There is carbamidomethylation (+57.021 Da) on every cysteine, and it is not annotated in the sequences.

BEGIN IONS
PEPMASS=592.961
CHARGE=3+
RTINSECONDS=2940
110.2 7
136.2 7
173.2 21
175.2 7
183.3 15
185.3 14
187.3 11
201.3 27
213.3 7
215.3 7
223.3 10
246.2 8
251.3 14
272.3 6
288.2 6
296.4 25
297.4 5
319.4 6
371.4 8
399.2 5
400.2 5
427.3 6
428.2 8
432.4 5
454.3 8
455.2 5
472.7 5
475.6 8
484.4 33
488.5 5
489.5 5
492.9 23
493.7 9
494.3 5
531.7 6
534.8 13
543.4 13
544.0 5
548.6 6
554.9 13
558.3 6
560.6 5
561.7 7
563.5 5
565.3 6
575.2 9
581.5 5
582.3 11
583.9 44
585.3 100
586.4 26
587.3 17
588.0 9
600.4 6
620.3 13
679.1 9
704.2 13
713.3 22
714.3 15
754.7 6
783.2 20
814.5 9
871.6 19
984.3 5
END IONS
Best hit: DPGTSRPVPSYGMLGSR (very strong)
Matched intensity: 17%; Measured neutral mass: 1775.861 Da
Peak annotations: {"175.2": "y1", "432.4": "y4", "563.5": "y5", "620.3": "y6", "484.4": "y9++", "582.3": "y11++", "704.2": "y13++", "554.9": "y16+++", "213.3": "b2", "454.3": "b9++", "783.2": "y15++ or y7"}

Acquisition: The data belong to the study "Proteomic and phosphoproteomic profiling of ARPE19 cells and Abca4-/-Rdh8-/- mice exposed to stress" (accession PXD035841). The study's record names Homo sapiens and Mus musculus. The sample: genotype: Abca4-/-Rdh8-/- double knockout; material: retina. Protease used: trypsin. Precursors were fragmented using HCD; instrument: Orbitrap Fusion Lumos. The fragment scans are low resolution (about ±0.5 m/z).